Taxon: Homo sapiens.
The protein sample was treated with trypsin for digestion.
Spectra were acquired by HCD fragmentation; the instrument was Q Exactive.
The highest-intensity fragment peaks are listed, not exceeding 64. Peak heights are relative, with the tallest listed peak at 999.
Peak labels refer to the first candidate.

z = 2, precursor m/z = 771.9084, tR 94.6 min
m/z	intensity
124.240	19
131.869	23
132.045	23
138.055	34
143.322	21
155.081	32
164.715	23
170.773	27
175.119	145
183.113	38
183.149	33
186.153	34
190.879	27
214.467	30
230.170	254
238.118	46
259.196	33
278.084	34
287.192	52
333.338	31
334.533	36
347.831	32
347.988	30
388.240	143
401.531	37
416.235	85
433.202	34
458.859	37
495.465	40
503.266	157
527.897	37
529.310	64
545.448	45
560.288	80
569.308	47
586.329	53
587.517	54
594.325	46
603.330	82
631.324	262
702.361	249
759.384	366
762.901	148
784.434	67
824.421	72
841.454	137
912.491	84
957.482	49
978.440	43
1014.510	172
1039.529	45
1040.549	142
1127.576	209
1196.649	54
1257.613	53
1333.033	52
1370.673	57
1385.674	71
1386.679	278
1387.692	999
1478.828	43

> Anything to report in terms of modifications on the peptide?
Yes, the peptide carries a TMT 6/10/11-plex tag on the N-terminus.

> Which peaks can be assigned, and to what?
internal GP at 155.081 | y1 at 175.119 | tag ion at 230.170 | a1 at 259.196 | b1 at 287.192 | a2 at 388.240 | b2 at 416.235 | b3 at 503.266 | y5 at 529.310 | b4 at 560.288 | y6-17 at 569.308 | y6 at 586.329 | a5 at 603.330 | b5 at 631.324 | b6 at 702.361 | b7 at 759.384 | p-18^2+ at 762.901 | y8 at 784.434 | y9-17 at 824.421 | y9 at 841.454 | y10 at 912.491 | b9 at 957.482 | b10 at 1014.510 | y12 at 1040.549 | y13 at 1127.576

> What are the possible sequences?
[TMT6plex]-GESGAAGPTGPIGSR (99%)

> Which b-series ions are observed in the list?
b1, b2, b3, b4, b5, b6, b7, b9 and b10.

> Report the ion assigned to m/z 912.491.
It is y10 at m/z 912.491: the last 10 residues (AGPTGPIGSR), charge 1+.

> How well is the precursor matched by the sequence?
A theoretical m/z of 771.9073 puts the error at +1.4 ppm.

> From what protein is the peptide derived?
Collagen alpha-2(I) chain (COL1A2, P08123), residues 595 to 609.